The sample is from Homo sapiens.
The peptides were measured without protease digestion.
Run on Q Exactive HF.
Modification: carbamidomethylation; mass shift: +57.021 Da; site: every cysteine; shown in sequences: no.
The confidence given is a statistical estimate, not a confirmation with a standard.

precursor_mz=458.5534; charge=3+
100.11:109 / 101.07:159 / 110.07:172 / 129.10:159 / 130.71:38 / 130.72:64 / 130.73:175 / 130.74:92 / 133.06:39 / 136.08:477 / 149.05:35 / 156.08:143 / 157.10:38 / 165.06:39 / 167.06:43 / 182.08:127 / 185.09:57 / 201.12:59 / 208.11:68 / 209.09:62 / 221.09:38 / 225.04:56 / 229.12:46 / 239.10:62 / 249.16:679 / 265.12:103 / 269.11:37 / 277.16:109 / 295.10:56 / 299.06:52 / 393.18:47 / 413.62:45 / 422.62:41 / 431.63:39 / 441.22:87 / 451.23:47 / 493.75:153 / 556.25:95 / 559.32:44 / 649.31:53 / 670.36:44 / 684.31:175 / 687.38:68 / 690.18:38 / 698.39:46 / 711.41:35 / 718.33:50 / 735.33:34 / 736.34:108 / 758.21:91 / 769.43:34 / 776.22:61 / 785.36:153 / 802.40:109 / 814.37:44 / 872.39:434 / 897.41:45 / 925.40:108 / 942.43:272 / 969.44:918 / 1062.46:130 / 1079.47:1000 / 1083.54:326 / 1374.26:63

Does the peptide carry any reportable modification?
No modifications to list.

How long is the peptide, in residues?
It contains 11 residues.

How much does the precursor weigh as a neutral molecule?
It comes to 1372.638 Da, via (m/z − 1.00728) × 3.

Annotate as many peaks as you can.
156.08 = y1; 441.22 = y3; 556.25 = y4; 684.31 = y5; 785.36 = y6; 393.18 = y6++; 872.39 = y7; 969.44 = y8; 277.16 = b2; 249.16 = a2; 157.10 = internal PS-CO; 185.09 = internal PS; 101.07 = Imm-Q; 110.07 = Imm-H; 136.08 = Imm-Y

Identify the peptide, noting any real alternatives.
* YIQPSTQDREH, probability 99%